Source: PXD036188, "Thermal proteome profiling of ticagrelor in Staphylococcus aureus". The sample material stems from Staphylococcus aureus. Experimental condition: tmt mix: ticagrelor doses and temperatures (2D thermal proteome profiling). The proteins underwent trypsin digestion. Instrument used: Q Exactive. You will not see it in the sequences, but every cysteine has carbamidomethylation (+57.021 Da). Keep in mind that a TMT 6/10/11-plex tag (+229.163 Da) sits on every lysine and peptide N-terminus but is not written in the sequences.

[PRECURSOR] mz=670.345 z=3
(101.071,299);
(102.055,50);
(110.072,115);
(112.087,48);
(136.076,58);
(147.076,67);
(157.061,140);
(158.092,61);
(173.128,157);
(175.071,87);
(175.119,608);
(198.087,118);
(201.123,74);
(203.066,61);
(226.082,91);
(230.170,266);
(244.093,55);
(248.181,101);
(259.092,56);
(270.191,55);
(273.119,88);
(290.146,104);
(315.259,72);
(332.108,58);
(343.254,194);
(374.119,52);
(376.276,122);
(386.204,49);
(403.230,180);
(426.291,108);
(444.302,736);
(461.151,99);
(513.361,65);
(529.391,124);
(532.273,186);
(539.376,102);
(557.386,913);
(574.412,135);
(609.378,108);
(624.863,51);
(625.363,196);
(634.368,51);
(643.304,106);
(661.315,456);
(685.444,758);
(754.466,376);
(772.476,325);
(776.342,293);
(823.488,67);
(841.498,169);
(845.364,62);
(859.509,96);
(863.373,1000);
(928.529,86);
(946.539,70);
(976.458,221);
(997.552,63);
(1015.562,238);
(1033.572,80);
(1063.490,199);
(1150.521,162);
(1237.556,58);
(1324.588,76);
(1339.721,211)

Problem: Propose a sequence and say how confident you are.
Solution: ITIQSSSSLSDEEIDR [almost certain, 99%]

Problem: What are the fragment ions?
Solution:
ion	m/z
y7	863.373
b3	557.386
b4	685.444
b2	444.302
y1	175.119
y5	661.315
b5-H2O	754.466
b5	772.476
immonium Q	101.071
y6	776.342
tag ion	230.170
b8-H2O	1015.562
y8	976.458
y9	1063.490
b1	343.254
y4	532.273
y3	403.230
b6-H2O	841.498
y10	1150.521
internal SL-CO	173.128
internal SS-H2O	157.061
a3	529.391
b2-H2O	426.291
y5-H2O	643.304
y2	290.146
b3-H2O	539.376
internal SDEE	461.151
b6	859.509
y2-NH3	273.119
internal SS	175.071
b7-H2O	928.529
b8	1033.572
y12	1324.588
internal SL	201.123
a1	315.259
b7	946.539
internal SS-CO	147.076
y7-H2O	845.364
y1-NH3	158.092
internal SD	203.066
y11	1237.556
internal SDE	332.108
internal EE	259.092
internal DEE	374.119
immonium E	102.055
y3-NH3	386.204
immonium R-NH3	112.087